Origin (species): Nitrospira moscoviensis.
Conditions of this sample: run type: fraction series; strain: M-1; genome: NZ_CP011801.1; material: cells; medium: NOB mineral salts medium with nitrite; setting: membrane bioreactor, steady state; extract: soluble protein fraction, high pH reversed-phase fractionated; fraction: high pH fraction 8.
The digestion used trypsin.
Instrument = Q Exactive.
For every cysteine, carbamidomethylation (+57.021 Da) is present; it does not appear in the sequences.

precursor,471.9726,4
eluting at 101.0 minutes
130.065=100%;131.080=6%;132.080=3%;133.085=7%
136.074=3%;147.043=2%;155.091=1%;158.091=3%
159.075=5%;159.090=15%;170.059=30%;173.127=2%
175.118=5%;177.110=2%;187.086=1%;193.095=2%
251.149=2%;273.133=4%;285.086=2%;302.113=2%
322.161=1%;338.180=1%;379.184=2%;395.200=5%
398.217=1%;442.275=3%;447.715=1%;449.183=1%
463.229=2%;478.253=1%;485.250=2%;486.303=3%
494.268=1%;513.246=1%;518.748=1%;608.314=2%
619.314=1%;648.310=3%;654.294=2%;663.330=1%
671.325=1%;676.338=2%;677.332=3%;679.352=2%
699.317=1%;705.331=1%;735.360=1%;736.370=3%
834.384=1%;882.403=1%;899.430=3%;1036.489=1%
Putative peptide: GTWDFLHYWANVGYR
Assignment confidence: 99%
Molecular formula: C91H117N23O22 | Calculated monoisotopic mass: 1883.8744 Da | Mass error: -6.9 ppm | Intensity explained: 18% | Bonds covered: 7 of 14 | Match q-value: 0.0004 | Source protein: Uncharacterized protein (NITMOv2_1266, A0A0K2G9Z6) | Location: 238-252 | Organism: Nitrospira moscoviensis | Neutral mass: 1883.861 Da | Stretches of unproven order: G1-T2, W3-W9
Identified fragments:
159.090,immonium W
131.080,a2
175.118,y1
395.200,y3
159.075,b2
158.091,y1-NH3
136.074,immonium Y
679.352,y6
608.314,y5
494.268,y4
338.180,y2